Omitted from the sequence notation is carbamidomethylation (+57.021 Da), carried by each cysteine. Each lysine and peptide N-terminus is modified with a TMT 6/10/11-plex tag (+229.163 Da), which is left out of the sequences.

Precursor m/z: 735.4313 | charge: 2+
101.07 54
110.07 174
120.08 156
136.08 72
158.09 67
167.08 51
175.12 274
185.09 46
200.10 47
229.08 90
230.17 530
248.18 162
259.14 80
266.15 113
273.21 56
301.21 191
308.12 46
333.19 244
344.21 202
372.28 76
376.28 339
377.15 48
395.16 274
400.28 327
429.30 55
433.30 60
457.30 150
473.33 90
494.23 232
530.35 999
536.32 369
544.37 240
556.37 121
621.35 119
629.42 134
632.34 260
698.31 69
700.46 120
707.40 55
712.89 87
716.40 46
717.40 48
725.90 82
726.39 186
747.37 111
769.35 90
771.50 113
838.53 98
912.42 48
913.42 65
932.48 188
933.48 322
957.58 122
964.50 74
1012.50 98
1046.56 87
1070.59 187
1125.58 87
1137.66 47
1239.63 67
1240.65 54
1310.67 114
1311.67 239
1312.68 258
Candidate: AVPLIN(deam)AIDTGR (prob. 0.99)
Theoretical neutral mass: 1468.8452 Da; Precursor mass error: +1.9 ppm; Matched intensity: 25%; Backbone bonds with an ion: 6 of 11; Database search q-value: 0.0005; From protein: COMM domain containing 10 (Commd10, Q68FS9); Species: Rattus norvegicus; Precursor neutral mass: 1468.848 Da; Stretches of unproven order: P3-I5, A7-D9, T10-G11
Explained peaks: y1 175.12, y3 333.19, y6 632.34, y7 747.37, y10 1070.59, b1 301.21, b2 400.28, b6 838.53, b9 1137.66, y1-NH3 158.09, a1 273.21, a2 372.28, tag ion 230.17

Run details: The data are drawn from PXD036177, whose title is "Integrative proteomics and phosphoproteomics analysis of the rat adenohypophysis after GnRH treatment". The specimen is from Rattus norvegicus. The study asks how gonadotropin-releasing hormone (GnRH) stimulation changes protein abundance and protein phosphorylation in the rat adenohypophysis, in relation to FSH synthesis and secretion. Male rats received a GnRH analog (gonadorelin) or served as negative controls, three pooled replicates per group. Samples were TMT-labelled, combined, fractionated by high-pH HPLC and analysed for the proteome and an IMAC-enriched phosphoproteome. Experimental condition: material: adenohypophysis; multiplexed conditions: negative control and GnRH (gonadorelin) treated. Proteolysis: trypsin. Run on Q Exactive HF, fragmented with HCD.